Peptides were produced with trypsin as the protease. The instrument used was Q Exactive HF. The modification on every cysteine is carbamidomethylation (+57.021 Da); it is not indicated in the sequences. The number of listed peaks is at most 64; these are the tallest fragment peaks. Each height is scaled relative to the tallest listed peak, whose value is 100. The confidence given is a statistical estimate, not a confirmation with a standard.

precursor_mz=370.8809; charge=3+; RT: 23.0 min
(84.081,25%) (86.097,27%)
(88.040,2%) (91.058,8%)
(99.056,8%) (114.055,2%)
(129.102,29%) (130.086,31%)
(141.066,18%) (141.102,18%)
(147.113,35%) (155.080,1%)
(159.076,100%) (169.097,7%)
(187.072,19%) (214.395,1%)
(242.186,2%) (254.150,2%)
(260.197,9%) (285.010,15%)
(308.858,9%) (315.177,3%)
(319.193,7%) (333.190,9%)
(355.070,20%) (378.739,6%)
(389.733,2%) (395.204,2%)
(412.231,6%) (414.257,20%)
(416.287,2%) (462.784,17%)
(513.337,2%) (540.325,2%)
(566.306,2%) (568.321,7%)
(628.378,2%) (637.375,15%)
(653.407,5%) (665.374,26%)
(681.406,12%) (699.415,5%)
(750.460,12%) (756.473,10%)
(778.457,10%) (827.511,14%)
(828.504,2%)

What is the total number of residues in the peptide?
Its length is 11 residues.

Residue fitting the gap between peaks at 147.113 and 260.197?
For a gap of 113.084, the match is leucine or isoleucine (L/I), with residue mass 113.084.

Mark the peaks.
- y1 +K, 147.113
- y2 +L, 260.197
- y4 +GV, 416.287
- y5 +P, 513.337
- y7 +SR, 756.473
- y7²⁺, 378.739
- y8 +A, 827.511
- y8²⁺, 414.257
- y9²⁺ +P, 462.784
- y9³⁺, 308.858
- b2 +DA, 187.072
- y1-H2O, 129.102
- y1-NH3, 130.086
- y2-H2O, 242.186
- a1, 88.040
- a2, 159.076
- internal AP-CO, 141.102
- internal PG, 155.080
- internal AP, 169.097
- internal PGV, 254.150
- internal ASR, 315.177
- internal PASR, 412.231
- internal PASRPG, 566.306
- K-NH3 immonium, 84.081
- L/I immonium, 86.097

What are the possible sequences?
DAPASRPGVLK
Assignment confidence: confident, 99%